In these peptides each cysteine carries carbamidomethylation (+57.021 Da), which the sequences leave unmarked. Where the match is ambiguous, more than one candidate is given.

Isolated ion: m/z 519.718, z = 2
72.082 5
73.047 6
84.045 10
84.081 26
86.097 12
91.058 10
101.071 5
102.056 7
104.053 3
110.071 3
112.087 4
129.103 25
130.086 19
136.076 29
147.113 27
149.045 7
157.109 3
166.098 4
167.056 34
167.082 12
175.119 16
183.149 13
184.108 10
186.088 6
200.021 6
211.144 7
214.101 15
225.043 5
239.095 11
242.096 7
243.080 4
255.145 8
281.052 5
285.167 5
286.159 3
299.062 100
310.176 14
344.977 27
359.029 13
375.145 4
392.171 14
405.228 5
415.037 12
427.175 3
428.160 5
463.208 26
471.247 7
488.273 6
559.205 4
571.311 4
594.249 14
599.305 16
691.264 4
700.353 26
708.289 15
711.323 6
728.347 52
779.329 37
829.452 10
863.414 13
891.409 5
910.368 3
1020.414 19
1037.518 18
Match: QMANMAGCR
How sure: confident, 99%
PTMs: only the fixed ones
Molecular formula: C38H67N15O13S3
Explained intensity: 21%
Bonds covered: 7 of 8
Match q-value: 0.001
Source protein: L-ascorbate 6-phosphate lactonase (ulaG, A0A0B7GSZ2)
Position in protein: 81-89
Termini: one end was not made by the enzyme
Order not fixed by the main ion series: G7-C8
Annotation: 84.05: imm Q-NH3, 101.07: a1, 104.05: imm M, 112.09: imm R-NH3, 157.11: y1-H2O, 175.12: y1, 242.10: b2-H2O, 243.08: b2-NH3, 375.15: y3-NH3, 392.17: y3, 427.18: b4-H2O, 428.16: b4-NH3, 463.21: y4, 559.21: b5-NH3, 594.25: y5, 691.26: y6-NH3, 708.29: y6, 779.33: y7, 910.37: y8

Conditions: Sample details: organism: Treponema phagedenis; material: cell pellet. Digestion: trypsin. The measurements were made on Q Exactive.